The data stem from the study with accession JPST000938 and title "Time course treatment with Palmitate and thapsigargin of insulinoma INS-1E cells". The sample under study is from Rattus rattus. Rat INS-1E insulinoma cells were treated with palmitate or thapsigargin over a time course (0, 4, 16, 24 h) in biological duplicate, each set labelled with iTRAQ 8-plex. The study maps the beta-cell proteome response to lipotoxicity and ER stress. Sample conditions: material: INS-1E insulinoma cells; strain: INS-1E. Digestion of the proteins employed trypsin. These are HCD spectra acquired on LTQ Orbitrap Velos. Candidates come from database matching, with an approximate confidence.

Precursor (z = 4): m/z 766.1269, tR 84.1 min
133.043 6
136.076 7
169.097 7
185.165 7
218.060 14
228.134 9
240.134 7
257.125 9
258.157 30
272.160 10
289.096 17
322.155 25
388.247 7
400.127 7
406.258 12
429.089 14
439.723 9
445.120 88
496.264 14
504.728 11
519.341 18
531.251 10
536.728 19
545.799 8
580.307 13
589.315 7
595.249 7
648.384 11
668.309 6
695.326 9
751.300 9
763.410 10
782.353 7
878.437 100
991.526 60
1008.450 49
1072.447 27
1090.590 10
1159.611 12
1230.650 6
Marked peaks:
- 133.043: immonium C(cam)
- 218.060: internal-GC(cam)
- 228.134: internal-VQ
- 257.125: internal-QAG
- 258.157: y2-CH4SO
- 272.160: internal-SAL
- 289.096: internal-AGC(cam)
- 322.155: y2
- 406.258: b1
- 504.728: y9-CH4SO++
- 519.341: b2
- 531.251: y5-CH4SO
- 536.728: y9++
- 595.249: y5
- 648.384: b3
- 668.309: y6-CH4SO
- 763.410: b4
- 782.353: y7-CH4SO
- 878.437: b5
- 991.526: b6
- 1008.450: y9-CH4SO
- 1072.447: y9
- 1090.590: b7
- 1159.611: b8-H2O
- 1230.650: b9-H2O
Best hit: (itraq8)-TIEDDLVSALVQAGC(cam)IPENHGTDM(ox)R (strong, 90%)
Chemical formula: C120[13C]7H209N36[15N]O46S2
Precursor mass error: -0.5 ppm
Share of listed intensity explained: 70%
Cleavages seen: 10 of 24
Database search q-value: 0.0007
Protein match: Pseudouridylate synthase 1 homolog (Pus1, Q4KM92)
Residues: 107-131
Residues the ladder does not order: S8-I16, P17-H20, G21-D23, M24-R25